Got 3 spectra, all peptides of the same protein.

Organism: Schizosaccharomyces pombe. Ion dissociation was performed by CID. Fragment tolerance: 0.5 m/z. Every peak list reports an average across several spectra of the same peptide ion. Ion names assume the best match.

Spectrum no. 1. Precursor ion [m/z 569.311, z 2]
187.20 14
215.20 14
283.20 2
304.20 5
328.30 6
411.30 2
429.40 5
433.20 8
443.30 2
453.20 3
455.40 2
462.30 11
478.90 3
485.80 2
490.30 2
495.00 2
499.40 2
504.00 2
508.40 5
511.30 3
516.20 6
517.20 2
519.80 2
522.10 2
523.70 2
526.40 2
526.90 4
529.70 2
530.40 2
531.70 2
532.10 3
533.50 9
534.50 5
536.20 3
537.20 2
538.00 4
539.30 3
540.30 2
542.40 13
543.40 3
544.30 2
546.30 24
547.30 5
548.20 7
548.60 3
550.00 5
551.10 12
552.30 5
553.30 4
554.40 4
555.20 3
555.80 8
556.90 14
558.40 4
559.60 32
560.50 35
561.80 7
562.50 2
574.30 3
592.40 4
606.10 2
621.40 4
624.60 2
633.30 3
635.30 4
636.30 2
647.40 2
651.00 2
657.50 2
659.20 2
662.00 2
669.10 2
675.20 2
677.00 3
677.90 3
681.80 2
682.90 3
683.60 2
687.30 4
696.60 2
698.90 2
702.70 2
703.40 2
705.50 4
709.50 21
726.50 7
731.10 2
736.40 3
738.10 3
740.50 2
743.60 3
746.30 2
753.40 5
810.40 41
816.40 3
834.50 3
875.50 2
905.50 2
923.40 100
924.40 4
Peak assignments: 923.40 = y7; 810.40 = y6; 560.50 = precursor-H2O++; 546.30 = y4; 709.50 = y5; 187.20 = a2; 215.20 = b2; 462.30 = y7++; 433.20 = y3; 328.30 = b3; 547.30 = y4 iso1; 429.40 = b4; 304.20 = y2; 705.50 = b6; 592.40 = b5; 924.40 = y7 iso1; 834.50 = b7; 411.30 = b4-H2O
Best hit: TIITYIEER (near certain, 99%)

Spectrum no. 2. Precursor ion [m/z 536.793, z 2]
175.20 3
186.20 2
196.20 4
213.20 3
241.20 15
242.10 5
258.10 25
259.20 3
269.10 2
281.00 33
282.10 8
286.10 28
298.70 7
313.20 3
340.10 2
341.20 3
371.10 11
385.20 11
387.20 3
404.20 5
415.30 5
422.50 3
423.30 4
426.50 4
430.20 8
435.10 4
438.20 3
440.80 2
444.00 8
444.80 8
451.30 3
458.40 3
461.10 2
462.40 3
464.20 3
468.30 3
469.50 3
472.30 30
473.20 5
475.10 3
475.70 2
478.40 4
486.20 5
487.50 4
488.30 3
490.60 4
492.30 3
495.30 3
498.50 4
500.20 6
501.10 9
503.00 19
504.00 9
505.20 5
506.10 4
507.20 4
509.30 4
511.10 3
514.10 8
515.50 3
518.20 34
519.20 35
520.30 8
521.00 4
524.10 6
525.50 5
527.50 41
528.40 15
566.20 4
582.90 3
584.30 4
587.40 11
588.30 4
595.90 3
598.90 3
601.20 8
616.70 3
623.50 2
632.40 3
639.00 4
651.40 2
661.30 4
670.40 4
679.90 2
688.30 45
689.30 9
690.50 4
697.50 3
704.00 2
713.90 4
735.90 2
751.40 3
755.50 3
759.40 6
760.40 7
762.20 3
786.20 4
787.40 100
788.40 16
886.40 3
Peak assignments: 787.40 = y7; 688.30 = y6; 527.50 = precursor-H2O++; 472.30 = y4; 286.10 = b2; 258.10 = a2; 788.40 = y7 iso1; 587.40 = y5; 385.20 = b3; 689.30 = y6 iso1; 601.20 = b5; 486.20 = b4; 473.20 = y4 iso1; 588.30 = y5 iso1; 468.30 = b4-H2O
Best hit: WVVTDPTVR (near certain, 99%)

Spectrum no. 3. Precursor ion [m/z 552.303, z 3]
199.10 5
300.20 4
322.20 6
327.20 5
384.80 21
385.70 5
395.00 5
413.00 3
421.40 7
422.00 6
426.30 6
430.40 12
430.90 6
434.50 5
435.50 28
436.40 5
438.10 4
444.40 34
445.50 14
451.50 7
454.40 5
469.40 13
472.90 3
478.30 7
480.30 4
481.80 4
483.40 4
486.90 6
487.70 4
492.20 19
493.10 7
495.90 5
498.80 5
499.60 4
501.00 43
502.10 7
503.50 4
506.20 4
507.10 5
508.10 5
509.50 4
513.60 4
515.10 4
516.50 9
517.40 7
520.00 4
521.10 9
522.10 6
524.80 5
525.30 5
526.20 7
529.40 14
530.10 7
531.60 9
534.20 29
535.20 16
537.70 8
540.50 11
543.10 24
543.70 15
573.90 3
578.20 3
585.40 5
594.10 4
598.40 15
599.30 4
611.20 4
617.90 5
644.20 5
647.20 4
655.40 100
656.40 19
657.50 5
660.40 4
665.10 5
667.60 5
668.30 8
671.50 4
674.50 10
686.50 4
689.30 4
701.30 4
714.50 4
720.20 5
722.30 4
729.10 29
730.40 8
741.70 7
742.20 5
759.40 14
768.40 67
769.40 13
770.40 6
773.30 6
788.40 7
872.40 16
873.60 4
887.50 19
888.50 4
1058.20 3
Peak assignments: 655.40 = y5; 768.40 = y6; 501.00 = b9++; 444.40 = b8++; 729.10 = y12++; 435.50 = b8-H2O++; 384.80 = y6++; 492.20 = b9-H2O++ or b9-NH3++; 887.50 = b8; 656.40 = y5 iso1; 598.40 = y4; 529.40 = b10++; 769.40 = y6 iso1; 469.40 = y3; 788.40 = b7; 322.20 = y2; 888.50 = b8 iso1; 599.30 = y4 iso1
Best hit: VVKPYNSVLGEFFR (near certain, 99%)

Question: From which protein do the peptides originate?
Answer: Oxysterol-binding protein-like protein 1 (obp1, O94512).

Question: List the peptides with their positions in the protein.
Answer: VVKPYNSVLGEFFR (118-131), WVVTDPTVR (134-142), TIITYIEER (345-353).

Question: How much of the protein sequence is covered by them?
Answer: The coverage comes to 32 of 516 residues, or 6%.